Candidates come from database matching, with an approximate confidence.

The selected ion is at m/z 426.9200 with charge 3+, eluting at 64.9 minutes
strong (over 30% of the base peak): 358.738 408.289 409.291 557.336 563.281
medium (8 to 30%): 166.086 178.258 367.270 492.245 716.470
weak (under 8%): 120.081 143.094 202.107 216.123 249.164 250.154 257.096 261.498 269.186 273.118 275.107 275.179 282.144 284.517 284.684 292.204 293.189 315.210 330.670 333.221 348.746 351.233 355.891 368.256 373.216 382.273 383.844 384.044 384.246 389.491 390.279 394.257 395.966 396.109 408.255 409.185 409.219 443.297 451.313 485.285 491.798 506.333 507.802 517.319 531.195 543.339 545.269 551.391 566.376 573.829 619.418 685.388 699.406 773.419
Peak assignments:
- F immonium, 120.08
- y1, 166.09
- b5^2+, 282.14
- b6^2+, 330.67
- y6^2+, 358.74
- y7^2+, 394.26
- b4, 492.25
- y4, 506.33
- b9^2+, 507.80
- b5-H2O, 545.27
- int PIKLV, 551.39
- b10^2+, 557.34
- b5, 563.28
- y5, 619.42
- y6, 716.47
- b7, 773.42
Top candidate: KSFEAPIKLVF
Match confidence: 0.99
Formula: C63H99N13O15
Monoisotopic mass: 1277.7384 Da
Mass error: -0.1 ppm
Intensity explained: 56%
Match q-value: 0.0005
From protein: Signal peptide peptidase (HM13, Q8TCT9)
Organism: Homo sapiens
Stretches of unproven order: K1-E4, K8-L9

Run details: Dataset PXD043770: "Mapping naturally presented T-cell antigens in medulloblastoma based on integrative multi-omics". This one is from Homo sapiens. Enzyme field: none; sample not digested. Acquired on Orbitrap Fusion Lumos with CID.